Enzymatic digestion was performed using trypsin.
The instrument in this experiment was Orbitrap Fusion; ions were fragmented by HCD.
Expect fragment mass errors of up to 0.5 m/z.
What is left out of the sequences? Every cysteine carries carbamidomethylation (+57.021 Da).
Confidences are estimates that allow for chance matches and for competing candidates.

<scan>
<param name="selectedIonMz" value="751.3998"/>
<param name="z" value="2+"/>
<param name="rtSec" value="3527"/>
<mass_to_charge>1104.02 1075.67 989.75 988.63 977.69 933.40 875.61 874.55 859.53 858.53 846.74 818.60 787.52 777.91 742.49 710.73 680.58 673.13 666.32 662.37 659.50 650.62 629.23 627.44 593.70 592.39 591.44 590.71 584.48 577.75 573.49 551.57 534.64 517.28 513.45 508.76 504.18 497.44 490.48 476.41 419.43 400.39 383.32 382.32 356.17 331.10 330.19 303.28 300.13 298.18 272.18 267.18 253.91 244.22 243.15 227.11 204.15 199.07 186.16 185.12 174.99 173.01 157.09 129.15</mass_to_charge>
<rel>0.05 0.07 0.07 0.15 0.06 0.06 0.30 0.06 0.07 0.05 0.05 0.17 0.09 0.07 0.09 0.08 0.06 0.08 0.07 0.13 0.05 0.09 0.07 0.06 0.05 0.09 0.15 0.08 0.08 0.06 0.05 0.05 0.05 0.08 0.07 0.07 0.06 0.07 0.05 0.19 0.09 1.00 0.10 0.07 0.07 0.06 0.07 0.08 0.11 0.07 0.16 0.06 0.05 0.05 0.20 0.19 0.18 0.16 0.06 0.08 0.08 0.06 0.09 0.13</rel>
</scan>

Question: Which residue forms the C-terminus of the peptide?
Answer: Lysine, symbol K.

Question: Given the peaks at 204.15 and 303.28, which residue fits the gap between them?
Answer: The residue mass of valine (V) is 99.07, which matches the gap of 99.13.

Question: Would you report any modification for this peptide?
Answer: Yes, list oxidation on M8.

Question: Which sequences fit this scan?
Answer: LLATDNDM[Oxidation]VIPVGK
Conf.: 0.99
Runners-up: n/a

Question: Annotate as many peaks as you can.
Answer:
  204.15 y2
  303.28 y3
  400.39 y4
  513.45 y5
  874.55 y8
  988.63 y9
  227.11 b2
  298.18 b3
  129.15 y1-H2O
  383.32 y4-NH3
  199.07 a2
  989.75 y9 isotope

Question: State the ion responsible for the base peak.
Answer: m/z 400.39 is assigned as y4, that is, the last 4 residues (PVGK), charge 1+.

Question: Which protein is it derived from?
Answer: Cytochrome c oxidase subunit 2 (Mchl_3587, B7KVJ9), residues 171 to 184.